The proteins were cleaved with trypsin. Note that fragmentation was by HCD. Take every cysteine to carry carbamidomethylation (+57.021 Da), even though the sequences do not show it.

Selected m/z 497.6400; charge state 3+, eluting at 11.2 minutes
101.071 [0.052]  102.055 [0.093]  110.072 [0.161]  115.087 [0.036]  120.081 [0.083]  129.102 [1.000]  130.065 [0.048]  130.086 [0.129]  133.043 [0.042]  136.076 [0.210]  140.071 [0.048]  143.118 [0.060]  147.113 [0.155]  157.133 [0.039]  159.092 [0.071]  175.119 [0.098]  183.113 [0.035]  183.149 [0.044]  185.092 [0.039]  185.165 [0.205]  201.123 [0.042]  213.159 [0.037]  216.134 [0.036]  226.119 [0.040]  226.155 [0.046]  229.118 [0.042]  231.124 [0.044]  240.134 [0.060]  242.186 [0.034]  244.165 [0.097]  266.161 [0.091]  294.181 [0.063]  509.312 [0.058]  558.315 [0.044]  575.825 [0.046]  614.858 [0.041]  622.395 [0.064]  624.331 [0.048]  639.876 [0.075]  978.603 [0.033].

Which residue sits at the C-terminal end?
K, lysine.

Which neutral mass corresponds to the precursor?
1489.898 Da, obtained as 3 × (m/z − 1.00728).

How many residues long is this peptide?
13 amino acid residues.

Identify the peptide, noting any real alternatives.
1. VLKGDVEKLSKFK, probability 0.90

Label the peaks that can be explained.
- imm E, 102.06
- imm F, 120.08
- y1-H2O, 129.10
- y1-NH3, 130.09
- y1, 147.11
- a2, 185.17
- b2, 213.16
- y2, 294.18
- y4, 509.31
- y10++, 575.83
- y5, 622.40
- y11++, 639.88
- y8, 978.60

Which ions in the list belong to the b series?
b2.

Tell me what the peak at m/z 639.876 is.
The ion observed at m/z 639.876 is y11++. It represents the last 11 residues (KGDVEKLSKFK), charge 2+.

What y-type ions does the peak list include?
y1, y2, y4, y5, y8, y10 and y11.